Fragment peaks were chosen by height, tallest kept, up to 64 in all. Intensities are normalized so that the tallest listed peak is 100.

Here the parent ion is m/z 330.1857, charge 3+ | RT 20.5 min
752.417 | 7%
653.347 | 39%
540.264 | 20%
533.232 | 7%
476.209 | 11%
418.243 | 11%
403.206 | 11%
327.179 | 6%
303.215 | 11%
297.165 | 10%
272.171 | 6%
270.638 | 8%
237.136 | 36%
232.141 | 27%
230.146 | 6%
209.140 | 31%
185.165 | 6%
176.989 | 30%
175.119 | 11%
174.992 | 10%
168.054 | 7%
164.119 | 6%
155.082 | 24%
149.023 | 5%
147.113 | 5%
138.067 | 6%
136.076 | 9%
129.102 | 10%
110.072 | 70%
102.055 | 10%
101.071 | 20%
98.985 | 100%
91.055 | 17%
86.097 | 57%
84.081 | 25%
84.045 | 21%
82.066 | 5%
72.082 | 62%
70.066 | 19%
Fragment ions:
| m/z | ion |
|---|---|
| 72.082 | Imm-V |
| 86.097 | Imm-L/I |
| 110.072 | Imm-H |
| 175.119 | y_1+ |
| 209.140 | a_2+ |
| 237.136 | b_2+ |
| 270.638 | y_4++ |
| 297.165 | y_7+++ |
| 327.179 | y_5++ |
| 403.206 | y_3+ |
| 540.264 | y_4+ |
| 653.347 | y_5+ |
| 752.417 | y_6+ |
Proposed sequence: VHVLHNNR (99%)
Share of listed intensity explained: 47%
Backbone bonds with an ion: 6 of 7
Organism: Saccharomyces cerevisiae
Measured neutral mass: 987.535 Da

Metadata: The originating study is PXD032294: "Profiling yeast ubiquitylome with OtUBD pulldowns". The sample was taken from Saccharomyces cerevisiae. Digestion: trypsin. MS used: Q Exactive.